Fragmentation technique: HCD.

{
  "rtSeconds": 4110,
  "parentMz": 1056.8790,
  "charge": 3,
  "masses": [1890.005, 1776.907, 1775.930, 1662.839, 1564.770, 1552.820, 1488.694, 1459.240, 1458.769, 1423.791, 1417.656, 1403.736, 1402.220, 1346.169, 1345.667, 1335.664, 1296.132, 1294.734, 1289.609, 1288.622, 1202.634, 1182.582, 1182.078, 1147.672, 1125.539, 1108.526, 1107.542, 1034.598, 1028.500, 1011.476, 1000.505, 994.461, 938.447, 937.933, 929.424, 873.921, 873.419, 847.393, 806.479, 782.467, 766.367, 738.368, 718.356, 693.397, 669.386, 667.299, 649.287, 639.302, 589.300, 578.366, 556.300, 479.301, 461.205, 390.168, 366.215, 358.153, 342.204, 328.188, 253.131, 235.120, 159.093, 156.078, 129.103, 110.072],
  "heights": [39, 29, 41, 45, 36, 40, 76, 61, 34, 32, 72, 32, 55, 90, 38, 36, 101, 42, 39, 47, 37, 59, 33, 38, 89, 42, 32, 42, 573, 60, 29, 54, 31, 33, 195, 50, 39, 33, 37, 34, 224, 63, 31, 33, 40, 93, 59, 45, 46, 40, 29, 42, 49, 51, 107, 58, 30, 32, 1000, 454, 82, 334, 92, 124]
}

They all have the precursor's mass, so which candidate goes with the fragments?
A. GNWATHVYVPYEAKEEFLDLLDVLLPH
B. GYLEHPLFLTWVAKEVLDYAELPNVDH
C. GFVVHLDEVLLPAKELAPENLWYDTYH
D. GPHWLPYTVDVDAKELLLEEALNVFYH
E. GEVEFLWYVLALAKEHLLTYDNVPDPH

A

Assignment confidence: secure
Fragment ions: 253.131 -> y2, 1028.500 -> b9, 235.120 -> y2-H2O, 156.078 -> y1, 766.367 -> b7, 929.424 -> b8, 110.072 -> imm. H, 366.215 -> y3, 1296.132 -> b22 2+, 667.299 -> b6, 1346.169 -> b23 2+ isotope, 1125.539 -> b10, 159.093 -> imm. W, 1488.694 -> b13, 1417.656 -> b12, 738.368 -> a7, 1011.476 -> b17 2+, 649.287 -> b6-H2O, 1182.582 -> b20 2+ isotope, 358.153 -> b3, 1402.220 -> b24 2+, 390.168 -> internal PYE, 873.921 -> b15 2+ isotope, 461.205 -> internal PYEA, 1288.622 -> b11, 589.300 -> internal PYEAK, 639.302 -> a6, 479.301 -> y4, 1108.526 -> b10-NH3, 1034.598 -> y9, 1294.734 -> y11, 578.366 -> y5, 1552.820 -> y13, 873.419 -> b15 2+, 1345.667 -> b23 2+, 1147.672 -> y10, 806.479 -> y7, 1458.769 -> b25 2+, 937.933 -> b16 2+, 693.397 -> y6, 1182.078 -> b20 2+, 1423.791 -> y12, 1107.542 -> b10-H2O, 328.188 -> internal LDV, 342.204 -> internal LDL, 1000.505 -> a9